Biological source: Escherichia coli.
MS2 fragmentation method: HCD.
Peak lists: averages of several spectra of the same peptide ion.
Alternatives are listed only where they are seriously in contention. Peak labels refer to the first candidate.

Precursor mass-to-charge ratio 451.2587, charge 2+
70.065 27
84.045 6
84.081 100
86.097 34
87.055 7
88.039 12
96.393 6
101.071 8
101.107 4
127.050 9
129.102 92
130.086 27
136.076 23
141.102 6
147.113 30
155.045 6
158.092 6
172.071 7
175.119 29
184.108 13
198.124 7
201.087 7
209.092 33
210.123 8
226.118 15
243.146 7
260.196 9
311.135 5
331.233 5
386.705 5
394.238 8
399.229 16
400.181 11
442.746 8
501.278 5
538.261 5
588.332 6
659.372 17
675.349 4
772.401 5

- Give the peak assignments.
  147.11 y1 +K; 260.20 y2 +L; 331.23 y3 +A; 588.33 y5 +EQ; 659.37 y6 +A; 394.24 y7^2+ +K; 243.15 b2 +NK; 129.10 y1-H2O; 130.09 y1-NH3; 226.12 b2-NH3; 87.06 a1; 442.75 p-NH3^2+; 400.18 int AEQA; 84.05 imm. E-H2O; 84.08 imm. K-NH3; 86.10 imm. L/I; 101.07 imm. Q; 101.11 imm. K

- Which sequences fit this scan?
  {"NKAEQALK": "firm, 99%"}

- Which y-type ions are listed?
  y1, y2, y3, y5, y6 and y7.